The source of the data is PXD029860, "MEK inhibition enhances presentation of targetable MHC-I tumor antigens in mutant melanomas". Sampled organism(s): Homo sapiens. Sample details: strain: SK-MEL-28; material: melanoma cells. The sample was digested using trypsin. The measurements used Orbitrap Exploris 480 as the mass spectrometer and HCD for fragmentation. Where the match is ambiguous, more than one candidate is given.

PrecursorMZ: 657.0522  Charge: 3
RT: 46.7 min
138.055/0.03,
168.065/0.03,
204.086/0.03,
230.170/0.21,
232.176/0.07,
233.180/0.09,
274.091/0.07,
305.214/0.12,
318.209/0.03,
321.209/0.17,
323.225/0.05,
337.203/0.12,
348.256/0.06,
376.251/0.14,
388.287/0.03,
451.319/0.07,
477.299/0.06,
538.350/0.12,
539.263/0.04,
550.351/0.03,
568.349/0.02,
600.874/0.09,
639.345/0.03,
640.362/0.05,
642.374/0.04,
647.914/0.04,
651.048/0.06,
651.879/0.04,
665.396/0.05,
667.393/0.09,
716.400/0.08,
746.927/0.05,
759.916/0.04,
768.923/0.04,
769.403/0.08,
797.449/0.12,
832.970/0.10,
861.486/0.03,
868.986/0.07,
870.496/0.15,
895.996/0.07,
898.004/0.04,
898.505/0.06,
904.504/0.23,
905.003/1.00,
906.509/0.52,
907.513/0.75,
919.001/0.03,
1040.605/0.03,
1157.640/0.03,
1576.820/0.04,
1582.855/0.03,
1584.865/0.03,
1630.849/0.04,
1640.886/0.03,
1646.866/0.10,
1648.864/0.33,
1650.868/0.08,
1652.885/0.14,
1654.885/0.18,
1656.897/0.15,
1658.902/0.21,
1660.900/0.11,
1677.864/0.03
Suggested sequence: [+304.2071]-ATYETK[+304.2071]ESK[+304.2071]
Confidence: secure
Modifications: a TMTpro tag on the N-terminus, a TMTpro tag on K6 and a TMTpro tag on K9; Error: -0.1 ppm; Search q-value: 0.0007
What each peak is:
305.214,tag ion
348.256,a1+
376.251,b1+
451.319,y1+
477.299,b2+
538.350,y2+
550.351,y4++
600.874,y5++
640.362,b3+
651.048,prec-H2O+++
651.879,b6++
665.396,y6++
667.393,y3+
716.400,b7++
746.927,y7++
759.916,b8++
769.403,b4+
797.449,y8++